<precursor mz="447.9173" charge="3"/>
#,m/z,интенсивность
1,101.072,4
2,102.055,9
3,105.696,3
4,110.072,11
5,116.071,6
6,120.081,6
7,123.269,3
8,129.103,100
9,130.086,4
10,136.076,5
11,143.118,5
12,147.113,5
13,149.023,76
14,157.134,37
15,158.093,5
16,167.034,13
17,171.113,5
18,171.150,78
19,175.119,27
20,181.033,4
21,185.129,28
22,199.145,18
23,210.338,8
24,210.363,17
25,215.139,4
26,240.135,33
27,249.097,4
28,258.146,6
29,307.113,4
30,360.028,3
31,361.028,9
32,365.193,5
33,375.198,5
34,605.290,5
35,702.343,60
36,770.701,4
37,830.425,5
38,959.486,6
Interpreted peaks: 175.119 -> y1+ | 375.198 -> y3+ | 605.290 -> y5+ | 702.343 -> y6+ | 959.486 -> y8+ | 199.145 -> b2+ | 158.093 -> y1-NH3+ | 171.150 -> a2+ | 102.055 -> immonium E
Assignment: VVALEKPTEAER
Confidence: near certain
Theoretical neutral mass: 1340.7300 Da
Share of listed intensity explained: 34%
Organism: Cupriavidus necator
Neutral mass: 1340.730 Da
Residues the ladder does not order: A3-L4, E5-K6, T8-E9, A10-E11

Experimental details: The sample comes from Cupriavidus necator H16. The sample: strain: Re2058/pCB113 (derived from H16); material: promoter pull-down eluate from crude protein extract; medium: mineral salts medium with canola oil and urea; treatment: promoter DNA pull-down. Proteins were digested with trypsin. The peptides were measured on Q Exactive HF. Fragments with a clear isotope pattern were recalculated as singly charged ions.